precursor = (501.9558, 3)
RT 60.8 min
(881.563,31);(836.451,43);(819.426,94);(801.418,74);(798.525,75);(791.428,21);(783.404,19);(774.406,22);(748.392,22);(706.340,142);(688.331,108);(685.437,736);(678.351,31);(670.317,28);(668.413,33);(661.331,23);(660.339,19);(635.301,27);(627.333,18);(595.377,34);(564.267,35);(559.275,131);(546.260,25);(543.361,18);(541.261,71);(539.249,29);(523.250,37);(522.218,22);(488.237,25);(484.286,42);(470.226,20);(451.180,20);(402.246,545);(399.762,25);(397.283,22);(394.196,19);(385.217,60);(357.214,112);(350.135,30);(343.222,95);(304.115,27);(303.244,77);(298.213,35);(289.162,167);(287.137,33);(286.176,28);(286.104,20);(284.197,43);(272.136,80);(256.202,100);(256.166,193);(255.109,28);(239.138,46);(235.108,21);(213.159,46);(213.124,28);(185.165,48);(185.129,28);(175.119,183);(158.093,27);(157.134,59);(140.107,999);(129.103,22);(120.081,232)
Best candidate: AK[+56.0262]TSDFLK[+56.0262]VLNR - fairly confident
Calculated mass: 1502.8457 Da
Explained intensity: 68%
Backbone bonds with an ion: 8 of 11
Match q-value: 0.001
Source protein: Actin-related protein 2/3 complex subunit 2 (ARPC2, O15144)
Protein positions: 268-279
Protein's organism: Homo sapiens
Precursor neutral mass: 1502.846 Da
Order not fixed by the main ion series: A1-K2, S4-D5, K8-V9
Fragment assignments: F immonium (120.081); y1-NH3 (158.093); y1 (175.119); internal-VL-CO (185.165); internal-VL (213.159); b2-NH3 (239.138); b2 (256.166); internal-K[+56.0262]V-CO (256.202); y2-NH3 (272.136); internal-K[+56.0262]V (284.197); internal-TSD-H2O (286.104); internal-K[+56.0262]T (286.176); y2 (289.162); internal-LK[+56.0262] (298.213); internal-TSD (304.115); y5++ (343.222); internal-SDF (350.135); b3 (357.214); y3-NH3 (385.217); internal-LK[+56.0262]V (397.283); y6++ (399.762); y3 (402.246); internal-TSDF (451.180); y4-NH3 (484.286); internal-K[+56.0262]TSD (488.237); b5-H2O (541.261); b5 (559.275); y5-NH3 (668.413); a6 (678.351); y5 (685.437); b6-H2O (688.331); b6 (706.340); a7 (791.428); y6 (798.525); b7-H2O (801.418); b7 (819.426)

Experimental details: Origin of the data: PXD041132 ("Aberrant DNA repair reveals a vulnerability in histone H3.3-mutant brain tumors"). The sample material stems from Homo sapiens. The protease used was trypsin. For these measurements the instrument was Q Exactive HF and fragmentation was done by HCD.